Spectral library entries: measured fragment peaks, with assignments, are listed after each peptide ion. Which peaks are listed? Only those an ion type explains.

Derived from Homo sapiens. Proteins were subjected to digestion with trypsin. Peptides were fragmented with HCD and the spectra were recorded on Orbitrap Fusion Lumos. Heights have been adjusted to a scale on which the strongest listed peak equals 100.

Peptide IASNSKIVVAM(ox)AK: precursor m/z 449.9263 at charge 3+
129.1023   100% <y1-H2O>
130.0864   19% <y1-NH3>
147.1128   30% <y1>
157.1335   14% <a2>
185.1285   8% <b2>
200.1391   4% <y2-H2O>
201.1219   6% <y2-NH3>
218.1484   5% <y2>
436.2180   8% <y4>
530.2993   6% <y10-NH3++>
535.2899   9% <y5>
550.3244   5% <y11-CH4SO++>
582.3303   16% <y11++>
583.3226   5% <b6-H2O>
585.8417   10% <y12-CH4SO++>
601.3335   5% <b6>
609.3279   4% <y12-NH3++>
617.8412   23% <y12++>
634.3627   13% <y6>
747.4445   12% <y7>
Assignment confidence: 99%

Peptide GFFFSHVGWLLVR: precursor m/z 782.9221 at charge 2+
120.0809   48% <immonium F>
159.0915   4% <immonium W>
175.1186   25% <y1>
177.1028   15% <a2>
205.0971   14% <b2>
225.0984   6% <int. SH>
237.1336   5% <int. HV>
267.1490   8% <int. FF-CO>
274.1878   6% <y2>
295.1432   4% <int. FF>
352.1650   38% <b3>
387.2719   10% <y3>
471.2369   7% <int. FSHV>
490.2952   23% <y8++>
500.3572   10% <y4>
533.8114   17% <y9++>
607.3452   14% <y10++>
680.8755   19% <y11++>
686.4357   11% <y5>
695.3342   13% <a6>
705.3137   9% <b6-H2O>
723.3226   16% <b6>
743.4550   100% <y6>
773.9114   13% <precursor-H2O++>
794.3987   11% <a7>
804.3884   5% <b7-H2O>
822.3926   27% <b7>
842.5262   55% <y7>
879.4144   6% <b8>
979.5834   45% <y8>
1065.4958   6% <b9>
1066.6184   63% <y9>
1178.5753   5% <b10>
1213.6823   36% <y10>
1291.6696   5% <b11>
1390.7179   5% <b12>
Assignment confidence: 99%

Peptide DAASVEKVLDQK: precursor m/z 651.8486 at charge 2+
129.1022   84% <y1-H2O>
130.0853   16% <y1-NH3>
147.1127   37% <y1>
159.0763   37% <a2>
187.0708   62% <b2>
257.1600   35% <y2-H2O>
258.1070   34% <b3>
258.1435   56% <y2-NH3>
275.1709   82% <y2>
327.1281   27% <b4-H2O>
345.1392   18% <b4>
390.1980   22% <y3>
426.1958   26% <b5-H2O>
479.7786   8% <y8++>
503.2805   17% <y4>
523.2971   27% <y9++>
558.8172   37% <y10++>
585.3168   8% <y5-NH3>
594.3310   16% <y11++>
602.3469   18% <y5>
642.8369   28% <precursor-H2O++>
643.3431   36% <precursor-NH3++>
730.4456   19% <y6>
772.4165   10% <a8>
782.3930   9% <b8-H2O>
800.4116   32% <b8>
842.4681   15% <y7-NH3>
859.4871   55% <y7>
913.5042   26% <b9>
958.5591   31% <y8>
1028.5253   100% <b10>
1045.5870   41% <y9>
1116.6239   15% <y10>
1156.5885   8% <b11>
Assignment confidence: 99%

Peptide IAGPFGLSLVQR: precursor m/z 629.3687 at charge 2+
120.0806   60% <immonium F>
157.1335   26% <a2>
175.1195   51% <y1>
185.1291   27% <b2>
242.1499   21% <b3>
302.1505   14% <int. GPF>
303.1793   14% <y2>
402.2494   17% <y3>
508.7985   61% <y9++>
515.3300   20% <y4>
537.3099   55% <y10++>
543.2984   14% <b6>
602.3640   74% <y5>
620.3581   17% <precursor-H2O++>
715.4564   26% <y6>
772.4663   100% <y7>
919.5304   57% <y8>
1016.5944   18% <y9>
1073.6062   56% <y10>
1144.6456   25% <y11>
Assignment confidence: 99%